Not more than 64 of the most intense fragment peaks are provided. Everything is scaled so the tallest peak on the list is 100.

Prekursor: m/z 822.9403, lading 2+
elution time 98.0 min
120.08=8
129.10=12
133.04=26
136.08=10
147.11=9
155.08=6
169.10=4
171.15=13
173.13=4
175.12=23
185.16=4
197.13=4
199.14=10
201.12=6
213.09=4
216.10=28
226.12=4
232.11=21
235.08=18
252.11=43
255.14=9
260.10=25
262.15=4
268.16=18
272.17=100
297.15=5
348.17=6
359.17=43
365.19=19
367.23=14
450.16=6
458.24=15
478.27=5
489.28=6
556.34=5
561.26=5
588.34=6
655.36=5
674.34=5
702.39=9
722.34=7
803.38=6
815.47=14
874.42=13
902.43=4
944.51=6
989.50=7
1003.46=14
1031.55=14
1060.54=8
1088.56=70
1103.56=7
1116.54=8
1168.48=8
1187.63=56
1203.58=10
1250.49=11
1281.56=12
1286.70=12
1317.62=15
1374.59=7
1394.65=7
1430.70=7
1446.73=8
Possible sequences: {"VVC(+57.02)VVGSELNVNLSR": "high"}
Modified residues: carbamidomethylation on C3; Chemical formula: C69H121N21O23S; Calculated mass: 1643.8665 Da; Mass error: -0.3 ppm; Bonds covered: 12 of 14; Source protein: Protein-arginine deiminase (PADI1, A0A671YKU8); Position in protein: 17-31; Precursor neutral mass: 1643.866 Da; Residues the ladder does not order: N12-L13
Peak labels: y10 = 1088.56, y11 = 1187.63, b3 = 359.17, imm. C(cam) = 133.04, y1 = 175.12, b4 = 458.24, y7 = 815.47, y9 = 1031.55, a2 = 171.15, y12 = 1286.70, b2 = 199.14, y6 = 702.39, y13 = 1446.73, y4 = 489.28, y5 = 588.34, y8 = 944.51, y2 = 262.15

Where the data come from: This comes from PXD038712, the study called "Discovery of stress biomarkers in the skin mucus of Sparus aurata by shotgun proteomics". The sample was taken from Sparus aurata. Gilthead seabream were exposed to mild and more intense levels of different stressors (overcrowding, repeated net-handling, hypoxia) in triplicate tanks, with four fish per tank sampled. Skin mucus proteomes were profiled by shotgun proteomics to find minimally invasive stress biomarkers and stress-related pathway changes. Sample details: material: skin mucus; treatment: repeated net-handling. Cleavage enzyme: trypsin. Instrument used: Q Exactive.